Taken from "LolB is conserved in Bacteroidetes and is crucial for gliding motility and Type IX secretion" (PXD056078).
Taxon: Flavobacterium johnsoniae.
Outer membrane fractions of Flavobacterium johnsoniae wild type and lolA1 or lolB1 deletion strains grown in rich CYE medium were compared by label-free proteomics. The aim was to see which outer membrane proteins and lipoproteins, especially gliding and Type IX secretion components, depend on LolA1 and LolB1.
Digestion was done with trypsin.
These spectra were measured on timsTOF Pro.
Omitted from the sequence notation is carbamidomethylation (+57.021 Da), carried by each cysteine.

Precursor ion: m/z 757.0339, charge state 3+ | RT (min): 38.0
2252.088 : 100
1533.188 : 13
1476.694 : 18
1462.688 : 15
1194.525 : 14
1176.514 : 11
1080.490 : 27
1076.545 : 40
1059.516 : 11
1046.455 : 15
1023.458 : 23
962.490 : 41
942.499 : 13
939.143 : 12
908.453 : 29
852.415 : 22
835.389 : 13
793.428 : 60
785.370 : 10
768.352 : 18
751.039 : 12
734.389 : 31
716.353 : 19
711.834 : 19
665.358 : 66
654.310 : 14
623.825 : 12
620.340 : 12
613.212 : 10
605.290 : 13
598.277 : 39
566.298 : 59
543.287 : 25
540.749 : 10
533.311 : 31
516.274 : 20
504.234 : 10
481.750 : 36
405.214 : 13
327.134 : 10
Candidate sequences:
* KYQISNLDLNGDDQVDYLR (90%)
PTMs: none
Chemical formula: C98H153N27O35
Matched intensity: 60%
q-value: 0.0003
Measured neutral mass: 2268.080 Da
Fragment assignments: 405.214 int. YQI; 481.750 b8^2+; 516.274 b4-NH3; 533.311 b4; 540.749 y9^2+; 566.298 y4; 620.340 b5; 623.825 b11^2+; 654.310 y11^2+; 665.358 y5; 711.834 y12^2+; 734.389 b6; 751.039 precursor-H2O^3+; 793.428 y6; 852.415 b15^2+; 908.453 y7; 962.490 b8; 1023.458 y8; 1080.490 y9; 1176.514 y10-H2O; 1194.525 y10; 1476.694 b13